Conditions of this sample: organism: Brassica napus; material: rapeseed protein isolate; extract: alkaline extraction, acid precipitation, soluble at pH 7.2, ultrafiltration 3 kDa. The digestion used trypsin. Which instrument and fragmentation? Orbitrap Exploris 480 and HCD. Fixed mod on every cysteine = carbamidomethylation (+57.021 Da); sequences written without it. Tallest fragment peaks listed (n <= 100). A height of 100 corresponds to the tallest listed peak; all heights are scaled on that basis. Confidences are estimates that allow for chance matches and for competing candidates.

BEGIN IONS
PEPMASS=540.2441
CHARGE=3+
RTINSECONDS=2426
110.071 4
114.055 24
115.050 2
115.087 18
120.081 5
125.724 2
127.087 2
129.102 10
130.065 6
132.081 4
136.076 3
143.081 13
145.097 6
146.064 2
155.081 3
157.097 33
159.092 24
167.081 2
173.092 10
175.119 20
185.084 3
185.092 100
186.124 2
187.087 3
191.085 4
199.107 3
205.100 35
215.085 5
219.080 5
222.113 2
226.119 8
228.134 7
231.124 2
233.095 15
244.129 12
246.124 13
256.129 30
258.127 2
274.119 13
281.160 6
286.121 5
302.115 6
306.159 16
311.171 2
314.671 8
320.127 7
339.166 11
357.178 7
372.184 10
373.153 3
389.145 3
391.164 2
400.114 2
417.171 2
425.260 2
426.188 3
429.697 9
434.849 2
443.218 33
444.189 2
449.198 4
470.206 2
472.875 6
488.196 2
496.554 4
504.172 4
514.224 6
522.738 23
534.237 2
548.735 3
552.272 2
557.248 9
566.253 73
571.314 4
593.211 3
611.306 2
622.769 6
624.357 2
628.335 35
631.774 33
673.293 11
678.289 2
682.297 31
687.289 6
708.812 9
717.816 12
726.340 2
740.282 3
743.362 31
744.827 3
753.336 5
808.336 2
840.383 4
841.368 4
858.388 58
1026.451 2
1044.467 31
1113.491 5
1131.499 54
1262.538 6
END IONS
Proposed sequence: (ac)-AAATMSWDDGKHMR
P(correct): 0.90
Error: +4.7 ppm
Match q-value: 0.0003
Precursor neutral mass: 1617.710 Da
Order taken from the database: none
Explained peaks: 110.071 is immonium H, 114.055 is b1, 115.087 is int(AA-28), 143.081 is int(AA), 145.097 is int(AT-28), 155.081 is int(AT-18), 157.097 is a2, 159.092 is immonium W, 167.081 is b2-18, 173.092 is int(AT), 175.119 is y1, 185.092 is b2, 186.124 is int(GK), 191.085 is int(MS-28), 205.100 is int(TM-28), 215.085 is int(TM-18), 219.080 is int(MS), 222.113 is y3^2, 226.119 is int(AAT-18), 228.134 is a3, 233.095 is int(TM), 244.129 is int(AAT), 246.124 is int(SW-28), 256.129 is b3, 274.119 is int(SW), 302.115 is int(WD), 306.159 is y2, 314.671 is y5^2, 320.127 is int(TMS), 339.166 is b4-18, 357.178 is b4, 372.184 is y6^2, 389.145 is int(SWD), 391.164 is int(ATMS), 426.188 is y3-17, 429.697 is y7^2, 443.218 is y3, 470.206 is b5-18, 504.172 is int(SWDD), 514.224 is y8-17^2, 522.738 is y8^2, 534.237 is parent-18^3, 566.253 is y9^2, 571.314 is y4, 611.306 is y5-17, 622.769 is y10-18^2, 628.335 is y5, 631.774 is y10^2, 673.293 is y11-18^2, 682.297 is y11^2, 708.812 is y12-18^2, 717.816 is y12^2, 726.340 is y6-17, 743.362 is y6, 744.827 is y13-17^2, 753.336 is y13^2, 840.383 is y7-18, 841.368 is y7-17, 858.388 is y7, 1026.451 is y8-18, 1044.467 is y8, 1113.491 is y9-18, 1131.499 is y9, 1262.538 is y10